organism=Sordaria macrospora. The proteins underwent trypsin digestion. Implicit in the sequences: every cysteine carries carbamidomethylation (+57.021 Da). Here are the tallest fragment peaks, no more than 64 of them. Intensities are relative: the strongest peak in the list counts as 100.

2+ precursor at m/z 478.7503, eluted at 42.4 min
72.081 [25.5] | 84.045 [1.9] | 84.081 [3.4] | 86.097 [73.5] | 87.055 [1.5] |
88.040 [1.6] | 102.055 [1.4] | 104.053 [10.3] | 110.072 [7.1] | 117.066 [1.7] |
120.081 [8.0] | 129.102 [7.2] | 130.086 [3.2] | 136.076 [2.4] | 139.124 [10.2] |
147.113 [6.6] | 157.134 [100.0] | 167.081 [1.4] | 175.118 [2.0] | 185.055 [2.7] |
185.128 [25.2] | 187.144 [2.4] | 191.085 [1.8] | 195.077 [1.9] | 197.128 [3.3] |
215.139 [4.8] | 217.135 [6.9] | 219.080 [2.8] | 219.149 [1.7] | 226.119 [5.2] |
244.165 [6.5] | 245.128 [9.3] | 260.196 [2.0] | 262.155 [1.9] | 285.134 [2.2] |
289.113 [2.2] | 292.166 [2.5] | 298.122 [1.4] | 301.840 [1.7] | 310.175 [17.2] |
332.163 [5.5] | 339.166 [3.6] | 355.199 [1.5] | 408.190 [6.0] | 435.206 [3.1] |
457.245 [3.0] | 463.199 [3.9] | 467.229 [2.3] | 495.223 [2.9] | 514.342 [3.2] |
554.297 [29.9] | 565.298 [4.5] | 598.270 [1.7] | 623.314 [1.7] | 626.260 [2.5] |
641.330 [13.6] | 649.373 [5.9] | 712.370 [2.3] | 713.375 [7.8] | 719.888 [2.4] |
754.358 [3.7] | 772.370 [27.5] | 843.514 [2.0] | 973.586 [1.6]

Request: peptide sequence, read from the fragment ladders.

Precursor at m/z 478.7503 and 2+, hence neutral mass 955.486 Da.

y ions: C-terminus first, starting mass water plus a proton (19.018):
y1 147.113: +128.095 = K
y2 310.175: +163.062 = Y
y3 457.245: +147.070 = F
y4 554.297: +97.052 = P
y5 641.330: +87.033 = S
y6 772.370: +131.040 = M
Going from the last y ion to the whole peptide (MH+): 184.12 = possibly A + L/I (order not shown)

Combined: [184.12 Da]MSPFYK. These steps give only the mass of each gap.

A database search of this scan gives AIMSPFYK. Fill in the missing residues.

- AI: calculated 184.121, observed 184.12
Its calculated mass is 955.484 Da, and the precursor gives 955.486.

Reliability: 0.99
Peak annotations:
84.081 → K-NH3 immonium
86.097 → L/I immonium
104.053 → M immonium
120.081 → F immonium
129.102 → y1-H2O
130.086 → y1-NH3
136.076 → Y immonium
147.113 → y1
157.134 → a2
185.128 → b2
191.085 → int. MS-CO
217.135 → int. PF-CO
219.080 → int. MS
245.128 → int. PF
292.166 → y2-H2O
310.175 → y2
332.163 → int. IMS
408.190 → int. PFY
457.245 → y3
463.199 → int. MSPF
495.223 → int. SPFY
554.297 → y4
623.314 → y5-H2O
641.330 → y5
754.358 → y6-H2O
772.370 → y6